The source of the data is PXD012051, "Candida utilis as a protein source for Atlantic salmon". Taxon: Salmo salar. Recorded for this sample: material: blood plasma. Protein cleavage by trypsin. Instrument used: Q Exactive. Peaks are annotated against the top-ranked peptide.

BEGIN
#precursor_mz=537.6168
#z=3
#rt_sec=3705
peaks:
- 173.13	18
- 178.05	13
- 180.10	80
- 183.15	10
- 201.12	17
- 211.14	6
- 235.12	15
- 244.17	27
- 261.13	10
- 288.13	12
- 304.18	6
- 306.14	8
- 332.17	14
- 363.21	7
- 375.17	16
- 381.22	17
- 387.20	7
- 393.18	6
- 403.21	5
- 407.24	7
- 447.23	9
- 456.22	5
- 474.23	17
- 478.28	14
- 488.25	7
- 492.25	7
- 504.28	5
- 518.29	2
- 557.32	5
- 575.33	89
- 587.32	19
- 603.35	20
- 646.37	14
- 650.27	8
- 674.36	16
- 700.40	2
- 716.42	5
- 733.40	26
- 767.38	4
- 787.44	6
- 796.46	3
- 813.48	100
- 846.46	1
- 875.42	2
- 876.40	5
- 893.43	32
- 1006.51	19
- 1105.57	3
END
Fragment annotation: 173.13 a2 | 201.12 b2 | 235.12 internal PH | 244.17 y2 | 288.13 internal GFT-H2O | 306.14 internal GFT | 332.17 internal PPH | 363.21 y3-H2O | 381.22 y3 | 387.20 b4-H2O | 393.18 internal SGFT | 403.21 internal APPH | 474.23 internal TVIC(+57.02) | 478.28 y4 | 488.25 b5-H2O | 575.33 y5 | 587.32 b6-H2O | 646.37 y6 | 700.40 b7-H2O | 733.40 y7 | 875.42 y8-H2O | 876.40 y8-NH3 | 893.43 y8 | 1006.51 y9
Proposed peptide: LSGFTVIC(+57.02)SAPPHPK
Confidence: firm
Close rivals: none found
Formula: C73H115N19O20S; Calculated mass: 1609.8286 Da; Error: -0.0 ppm; Explained intensity: 53%; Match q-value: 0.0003
Likely co-fragmented peptide: LM(+15.99)PIVETVR, charge 2, m/z 537.30; its peaks: 261.13 b2 | 504.28 y4 | 603.35 y5 | 716.42 y6 | 813.48 y7